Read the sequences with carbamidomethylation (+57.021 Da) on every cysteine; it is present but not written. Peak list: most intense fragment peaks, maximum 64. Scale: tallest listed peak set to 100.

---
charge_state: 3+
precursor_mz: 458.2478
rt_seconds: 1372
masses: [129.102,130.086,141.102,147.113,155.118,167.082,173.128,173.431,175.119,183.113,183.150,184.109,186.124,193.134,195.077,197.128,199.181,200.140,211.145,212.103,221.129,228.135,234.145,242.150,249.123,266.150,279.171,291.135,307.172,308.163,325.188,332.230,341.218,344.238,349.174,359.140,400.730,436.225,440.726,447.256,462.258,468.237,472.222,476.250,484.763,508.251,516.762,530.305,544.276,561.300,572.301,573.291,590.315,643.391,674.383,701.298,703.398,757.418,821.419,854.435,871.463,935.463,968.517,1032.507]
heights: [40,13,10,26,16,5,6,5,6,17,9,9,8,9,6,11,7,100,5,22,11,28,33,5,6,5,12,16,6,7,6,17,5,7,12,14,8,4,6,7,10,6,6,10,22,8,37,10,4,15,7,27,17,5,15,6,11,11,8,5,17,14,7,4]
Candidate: NIIPNM[Oxidation]LNDGKK (prob. 0.99)
Modified residues: oxidation on M6; Calculated monoisotopic mass: 1371.7180 Da; Precursor error: +2.6 ppm; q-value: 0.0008; Protein match: Glucose-1-phosphate adenylyltransferase (glgC, Q8RF63); Protein positions: 225-236; Neutral mass: 1371.722 Da; Order taken from the database: N1-I2, G10-K11
Identified fragments:
ion	m/z
y(1)-H2O	129.102
y(1)-NH3	130.086
y(1)	147.113
a(2)	200.140
b(2)	228.135
int. IPN	325.188
y(3)	332.230
b(3)	341.218
int. PNM[Oxidation]	359.140
y(4)	447.256
y(8) 2+	468.237
int. IPNM[Oxidation]	472.222
y(9)-CH4SO 2+	484.763
y(9)-NH3 2+	508.251
y(9) 2+	516.762
y(5)-NH3	544.276
y(5)	561.300
y(6)	674.383
int. PNM[Oxidation]LND	701.298
y(7)-CH4SO	757.418
y(7)	821.419
y(8)-CH4SO	871.463
y(8)	935.463
y(9)-CH4SO	968.517
y(9)	1032.507

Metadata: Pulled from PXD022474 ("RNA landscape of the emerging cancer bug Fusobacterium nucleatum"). Sample source (organism): Fusobacterium nucleatum subsp. nucleatum ATCC 23726. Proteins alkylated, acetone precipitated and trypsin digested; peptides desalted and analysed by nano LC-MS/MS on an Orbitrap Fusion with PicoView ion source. Experimental condition: strain: ATCC 23726. Digested with trypsin. Instrument = Orbitrap Fusion; fragmentation = HCD.